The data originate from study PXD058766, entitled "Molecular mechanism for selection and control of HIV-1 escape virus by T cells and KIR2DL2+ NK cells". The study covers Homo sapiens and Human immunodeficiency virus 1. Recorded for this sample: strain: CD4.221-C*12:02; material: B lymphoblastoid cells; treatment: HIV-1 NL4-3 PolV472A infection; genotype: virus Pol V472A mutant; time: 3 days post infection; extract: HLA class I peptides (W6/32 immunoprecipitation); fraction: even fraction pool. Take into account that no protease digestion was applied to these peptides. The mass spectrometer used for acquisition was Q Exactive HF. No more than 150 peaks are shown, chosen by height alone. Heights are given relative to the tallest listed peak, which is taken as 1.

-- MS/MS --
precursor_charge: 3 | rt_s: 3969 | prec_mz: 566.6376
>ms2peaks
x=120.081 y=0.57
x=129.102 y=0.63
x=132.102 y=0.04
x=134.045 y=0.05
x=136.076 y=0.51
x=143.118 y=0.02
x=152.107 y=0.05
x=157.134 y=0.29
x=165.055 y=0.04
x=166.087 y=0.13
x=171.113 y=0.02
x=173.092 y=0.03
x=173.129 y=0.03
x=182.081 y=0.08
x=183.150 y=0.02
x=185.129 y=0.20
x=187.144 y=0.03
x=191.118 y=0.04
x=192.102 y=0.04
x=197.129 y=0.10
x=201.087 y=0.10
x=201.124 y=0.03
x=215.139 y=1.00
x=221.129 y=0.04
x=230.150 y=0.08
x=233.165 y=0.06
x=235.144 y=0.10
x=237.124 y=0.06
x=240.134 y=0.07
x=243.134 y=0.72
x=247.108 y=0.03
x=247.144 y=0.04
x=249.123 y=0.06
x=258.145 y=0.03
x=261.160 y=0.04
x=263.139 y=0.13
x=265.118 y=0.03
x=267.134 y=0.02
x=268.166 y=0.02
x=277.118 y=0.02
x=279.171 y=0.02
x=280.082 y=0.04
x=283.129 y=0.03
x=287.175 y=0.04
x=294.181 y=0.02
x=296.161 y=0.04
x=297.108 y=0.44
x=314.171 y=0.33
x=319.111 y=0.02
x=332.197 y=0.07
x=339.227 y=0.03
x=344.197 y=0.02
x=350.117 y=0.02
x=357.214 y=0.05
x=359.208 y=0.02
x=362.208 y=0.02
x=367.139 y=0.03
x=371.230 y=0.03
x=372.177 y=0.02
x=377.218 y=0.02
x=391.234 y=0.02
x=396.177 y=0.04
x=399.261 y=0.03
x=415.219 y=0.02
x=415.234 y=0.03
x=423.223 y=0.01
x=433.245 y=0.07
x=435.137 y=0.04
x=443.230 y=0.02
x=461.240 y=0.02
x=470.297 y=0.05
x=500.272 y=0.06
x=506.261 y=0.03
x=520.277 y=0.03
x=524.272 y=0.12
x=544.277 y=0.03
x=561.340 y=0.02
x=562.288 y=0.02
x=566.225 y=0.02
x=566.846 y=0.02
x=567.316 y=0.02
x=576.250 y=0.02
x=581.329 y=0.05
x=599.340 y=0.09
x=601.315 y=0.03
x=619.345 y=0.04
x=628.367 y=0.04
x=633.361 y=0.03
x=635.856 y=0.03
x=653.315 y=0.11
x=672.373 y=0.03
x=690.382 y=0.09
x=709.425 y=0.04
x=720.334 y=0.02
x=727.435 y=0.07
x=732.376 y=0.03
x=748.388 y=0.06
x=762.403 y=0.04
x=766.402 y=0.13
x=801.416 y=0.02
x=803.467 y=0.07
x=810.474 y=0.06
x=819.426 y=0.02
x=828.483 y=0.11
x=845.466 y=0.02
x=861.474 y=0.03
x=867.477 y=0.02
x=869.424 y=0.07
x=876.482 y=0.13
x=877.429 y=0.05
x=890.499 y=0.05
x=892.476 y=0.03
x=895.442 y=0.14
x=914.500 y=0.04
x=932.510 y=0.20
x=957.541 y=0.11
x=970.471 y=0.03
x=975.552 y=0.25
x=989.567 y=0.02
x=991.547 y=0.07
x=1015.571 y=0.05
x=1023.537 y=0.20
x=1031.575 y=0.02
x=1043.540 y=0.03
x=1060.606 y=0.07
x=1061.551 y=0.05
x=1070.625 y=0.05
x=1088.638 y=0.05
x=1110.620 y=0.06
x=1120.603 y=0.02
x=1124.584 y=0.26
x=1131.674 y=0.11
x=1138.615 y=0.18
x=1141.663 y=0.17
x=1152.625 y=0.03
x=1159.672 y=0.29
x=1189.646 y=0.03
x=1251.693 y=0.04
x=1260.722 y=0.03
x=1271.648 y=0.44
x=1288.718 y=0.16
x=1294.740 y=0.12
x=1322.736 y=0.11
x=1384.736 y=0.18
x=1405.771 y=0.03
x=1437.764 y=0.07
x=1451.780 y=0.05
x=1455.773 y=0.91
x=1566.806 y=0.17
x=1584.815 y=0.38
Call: LEALFTKELEKVYD
Assignment confidence: 99%
Modifications: none
Theoretical neutral mass: 1696.8924 Da
Intensity explained: 62%
Bonds covered: 13 of 13
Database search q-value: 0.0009
Measured neutral mass: 1696.891 Da
Stretches of unproven order: none
Explained peaks: 215.139 a2, 1455.773 y12, 243.134 b2, 120.081 immonium F, 136.076 immonium Y, 297.108 y2, 1271.648 y10, 1584.815 y13, 314.171 b3, 157.134 internal-AL-CO, 1124.584 y9, 932.510 b8, 1023.537 y8, 185.129 internal-AL, 1384.736 y11, 1566.806 y13-H2O, 895.442 y7, 766.402 y6, 263.139 internal-VY, 524.272 y4, 653.315 y5, 235.144 internal-VY-CO, 201.087 internal-EA, 230.150 internal-TK, 433.245 internal-ALFT, 803.467 b7, 240.134 internal-KE-H2O, 332.197 internal-ALF, 1437.764 y12-H2O, 748.388 y6-H2O, 249.123 internal-FT, 500.272 internal-KELE, 233.165 internal-LF-CO, 470.297 internal-LEKV, 134.045 y1, 877.429 y7-H2O, 357.214 internal-EKV, 221.129 internal-FT-CO, 396.177 y3, 261.160 internal-LF, 296.161 b3-H2O, 914.500 b8-H2O, 520.277 internal-EKVY, 506.261 y4-H2O, 173.092 internal-EA-CO, 258.145 internal-KE, 371.230 internal-KEL, 377.218 internal-FTK, 362.208 internal-LFT, 461.240 internal-EALF, 359.208 internal-FTK-H2O, 391.234 internal-KVY, 372.177 internal-ELE, 344.197 internal-LFT-H2O